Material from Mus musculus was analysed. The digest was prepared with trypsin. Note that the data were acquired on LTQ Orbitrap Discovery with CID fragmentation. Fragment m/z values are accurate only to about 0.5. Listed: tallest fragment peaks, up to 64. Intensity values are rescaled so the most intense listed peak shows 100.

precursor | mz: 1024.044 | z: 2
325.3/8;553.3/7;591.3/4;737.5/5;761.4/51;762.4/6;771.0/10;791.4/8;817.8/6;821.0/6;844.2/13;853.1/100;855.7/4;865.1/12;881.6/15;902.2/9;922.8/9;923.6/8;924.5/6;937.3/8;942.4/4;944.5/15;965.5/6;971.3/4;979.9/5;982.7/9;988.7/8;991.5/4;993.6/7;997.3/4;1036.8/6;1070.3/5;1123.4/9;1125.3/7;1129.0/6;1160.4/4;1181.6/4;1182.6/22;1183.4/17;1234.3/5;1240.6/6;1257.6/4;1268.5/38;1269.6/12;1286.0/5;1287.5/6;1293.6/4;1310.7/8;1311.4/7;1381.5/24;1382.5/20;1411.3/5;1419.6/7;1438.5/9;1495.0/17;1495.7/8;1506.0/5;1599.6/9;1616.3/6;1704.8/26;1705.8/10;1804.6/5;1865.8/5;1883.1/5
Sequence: [Carbamidomethyl]-VSVPLIAQGNSYPSETTVK (likely)
Observed mass: 2046.073 Da
Assigned peaks:
- b5, 553.3
- b7, 737.5
- y7, 761.4
- y7 M+1, 762.4
- y16++, 853.1
- y17++, 902.2
- y9-H2O, 993.6
- b11, 1123.4
- y10, 1125.3
- y11, 1182.6
- y11 M+1, 1183.4
- b12-H2O, 1268.5
- y12-NH3, 1293.6
- y12, 1310.7
- y13, 1381.5
- y13 M+1, 1382.5
- b15, 1599.6
- y16, 1704.8
- y16 M+1, 1705.8